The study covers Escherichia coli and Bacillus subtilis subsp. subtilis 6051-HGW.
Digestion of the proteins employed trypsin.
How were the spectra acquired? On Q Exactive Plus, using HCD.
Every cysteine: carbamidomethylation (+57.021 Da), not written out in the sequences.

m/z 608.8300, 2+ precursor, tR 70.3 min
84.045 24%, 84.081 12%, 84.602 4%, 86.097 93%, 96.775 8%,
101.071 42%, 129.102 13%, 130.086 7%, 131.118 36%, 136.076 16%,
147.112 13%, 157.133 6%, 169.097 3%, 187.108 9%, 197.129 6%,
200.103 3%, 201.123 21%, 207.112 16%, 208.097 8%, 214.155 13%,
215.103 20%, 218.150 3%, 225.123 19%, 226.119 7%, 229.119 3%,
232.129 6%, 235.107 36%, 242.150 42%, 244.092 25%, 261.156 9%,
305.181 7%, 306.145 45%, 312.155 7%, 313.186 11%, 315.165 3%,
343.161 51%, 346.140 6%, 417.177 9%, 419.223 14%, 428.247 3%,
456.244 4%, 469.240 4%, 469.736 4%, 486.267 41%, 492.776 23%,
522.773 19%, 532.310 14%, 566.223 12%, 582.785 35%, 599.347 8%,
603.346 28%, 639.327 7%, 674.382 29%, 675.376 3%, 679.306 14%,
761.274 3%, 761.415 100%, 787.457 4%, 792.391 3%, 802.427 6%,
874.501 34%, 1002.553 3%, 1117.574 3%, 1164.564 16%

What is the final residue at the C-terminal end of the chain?
It is lysine (K).

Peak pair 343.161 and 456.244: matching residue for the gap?
Spacing 113.083 -> leucine or isoleucine (L/I), residue mass 113.084.

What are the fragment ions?
147.11 y1, 218.15 y2, 305.18 y3, 419.22 y4, 532.31 y5, 603.35 y6, 674.38 y7, 761.42 y8, 874.50 y9, 1002.55 y10, 1117.57 y11, 215.10 b2, 343.16 b3, 456.24 b4, 129.10 y1-H2O, 130.09 y1-NH3, 201.12 y2-NH3, 492.78 y10-H2O++, 187.11 a2, 315.17 a3, 428.25 a4, 244.09 DQ internal, 84.05 imm Q-NH3, 84.08 imm K-NH3, 86.10 imm L/I, 101.07 imm Q

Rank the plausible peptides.
VDQLSAALNSAK (99%)
Probable second peptide in the scan: LQAYALPESHDIPQNK [z=3] - 242.15 b2, 261.16 y2, 313.19 b3, 486.27 y4, 599.35 y5, 1164.56 y10